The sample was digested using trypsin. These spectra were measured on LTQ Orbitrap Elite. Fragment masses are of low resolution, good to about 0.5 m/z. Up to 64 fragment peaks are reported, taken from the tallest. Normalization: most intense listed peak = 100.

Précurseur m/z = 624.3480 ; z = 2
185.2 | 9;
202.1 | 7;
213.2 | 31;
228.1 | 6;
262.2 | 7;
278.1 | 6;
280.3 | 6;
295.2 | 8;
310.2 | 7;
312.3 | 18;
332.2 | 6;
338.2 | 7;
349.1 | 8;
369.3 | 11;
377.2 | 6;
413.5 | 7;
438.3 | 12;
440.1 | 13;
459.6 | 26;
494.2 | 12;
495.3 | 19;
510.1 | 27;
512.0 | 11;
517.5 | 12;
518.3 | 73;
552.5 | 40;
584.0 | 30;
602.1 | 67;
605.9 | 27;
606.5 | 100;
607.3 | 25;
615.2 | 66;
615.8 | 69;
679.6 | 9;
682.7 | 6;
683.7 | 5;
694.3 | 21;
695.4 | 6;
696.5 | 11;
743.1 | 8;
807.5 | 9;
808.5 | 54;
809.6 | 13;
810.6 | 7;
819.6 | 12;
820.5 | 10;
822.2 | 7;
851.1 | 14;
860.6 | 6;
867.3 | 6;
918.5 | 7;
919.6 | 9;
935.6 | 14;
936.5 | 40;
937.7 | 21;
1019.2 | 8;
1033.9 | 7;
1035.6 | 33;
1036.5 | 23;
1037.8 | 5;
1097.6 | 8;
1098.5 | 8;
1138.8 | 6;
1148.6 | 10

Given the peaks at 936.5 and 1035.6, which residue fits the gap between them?
The step is 99.1; valine (V) has residue mass 99.1 and matches it.

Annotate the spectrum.
185.2 [a2], 213.2 [b2], 262.2 [y2-H2O], 280.3 [y2], 295.2 [b3-NH3], 312.3 [b3], 495.3 [y4], 518.3 [y10^2+], 552.5 [y5], 615.8 [p-H2O^2+], 694.3 [y7], 695.4 [y7 iso1], 696.5 [b7], 808.5 [y8], 809.6 [y8 iso1], 918.5 [y9-H2O], 936.5 [y9], 937.7 [y9 iso1], 1035.6 [y10], 1036.5 [y10 iso1], 1097.6 [b11], 1148.6 [y11]

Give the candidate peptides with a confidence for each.
* VLVQNAAGSQEK[Label:2H(4)] 0.99

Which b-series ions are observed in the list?
b2, b3, b7 and b11.

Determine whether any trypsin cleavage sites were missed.
No missed sites.